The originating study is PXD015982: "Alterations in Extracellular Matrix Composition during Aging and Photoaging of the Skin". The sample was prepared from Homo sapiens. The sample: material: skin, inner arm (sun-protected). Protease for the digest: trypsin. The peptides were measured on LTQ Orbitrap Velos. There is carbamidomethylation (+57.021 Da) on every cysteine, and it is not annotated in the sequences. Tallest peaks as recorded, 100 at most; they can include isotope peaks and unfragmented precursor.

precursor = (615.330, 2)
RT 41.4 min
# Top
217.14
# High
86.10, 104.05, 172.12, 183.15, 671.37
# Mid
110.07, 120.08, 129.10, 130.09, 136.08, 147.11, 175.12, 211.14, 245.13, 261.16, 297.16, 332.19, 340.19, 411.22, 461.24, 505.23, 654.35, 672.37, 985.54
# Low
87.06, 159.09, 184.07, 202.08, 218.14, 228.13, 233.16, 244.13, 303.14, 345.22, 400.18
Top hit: MINSLPIEANK, high
Mods: none
Calculated monoisotopic mass: 1228.6486 Da
Explained intensity: 76%
Protein's organism: Homo sapiens
Precursor neutral mass: 1228.645 Da
Residues whose order the peaks leave open: M1-I2, N3-L5, P6-I7
Labelled peaks: 86.10 = immonium L/I | 87.06 = immonium N | 104.05 = immonium M | 129.10 = y1-H2O | 130.09 = y1-NH3 | 147.11 = y1 | 183.15 = internal LP-CO | 184.07 = internal NS-H2O | 202.08 = internal NS | 211.14 = internal LP | 217.14 = a2 | 218.14 = a2 iso1 | 228.13 = internal IN | 244.13 = y2-NH3 | 245.13 = b2 | 261.16 = y2 | 332.19 = y3 | 340.19 = internal PIE | 411.22 = internal PIEA | 461.24 = y4 | 654.35 = y6-NH3 | 671.37 = y6 | 672.37 = y6 iso1 | 985.54 = y9